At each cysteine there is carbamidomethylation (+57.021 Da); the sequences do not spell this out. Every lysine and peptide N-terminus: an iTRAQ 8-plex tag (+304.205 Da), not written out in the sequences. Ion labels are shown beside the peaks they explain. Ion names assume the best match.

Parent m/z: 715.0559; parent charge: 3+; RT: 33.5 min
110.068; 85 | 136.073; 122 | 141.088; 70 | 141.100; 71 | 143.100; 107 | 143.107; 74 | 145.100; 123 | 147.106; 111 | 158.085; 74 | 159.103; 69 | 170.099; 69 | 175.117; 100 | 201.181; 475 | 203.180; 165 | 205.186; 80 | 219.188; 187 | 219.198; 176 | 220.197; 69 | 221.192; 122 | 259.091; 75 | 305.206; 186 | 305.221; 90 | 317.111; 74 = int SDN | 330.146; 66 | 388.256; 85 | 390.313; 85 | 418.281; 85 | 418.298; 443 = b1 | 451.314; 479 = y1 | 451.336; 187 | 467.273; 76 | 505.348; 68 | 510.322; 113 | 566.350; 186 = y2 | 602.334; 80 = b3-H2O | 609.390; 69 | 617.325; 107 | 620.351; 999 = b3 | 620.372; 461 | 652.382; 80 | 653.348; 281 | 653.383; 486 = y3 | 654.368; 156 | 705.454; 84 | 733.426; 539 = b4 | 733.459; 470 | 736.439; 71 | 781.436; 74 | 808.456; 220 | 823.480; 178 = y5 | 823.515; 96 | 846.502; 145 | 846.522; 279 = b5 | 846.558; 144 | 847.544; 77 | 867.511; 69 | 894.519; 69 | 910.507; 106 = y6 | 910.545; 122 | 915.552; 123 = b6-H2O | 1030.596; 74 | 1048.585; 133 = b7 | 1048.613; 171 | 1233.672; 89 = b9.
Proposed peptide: ISDILSDNASGISDK (confident, 99%)
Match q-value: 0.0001; Organism: Arachis hypogaea; Observed mass: 2142.146 Da; Residues whose order the peaks leave open: S2-D3, S6-D7, N8-A9, G11-I12

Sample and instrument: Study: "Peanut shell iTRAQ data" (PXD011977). In terms of species, the sample is from Arachis hypogaea. Sample details: run type: fraction series; material: shell; extract: high-pH reversed-phase peptide fraction; itraq channels: mixed treatment conditions. Proteins were subjected to digestion with trypsin. Instrument | TripleTOF 5600.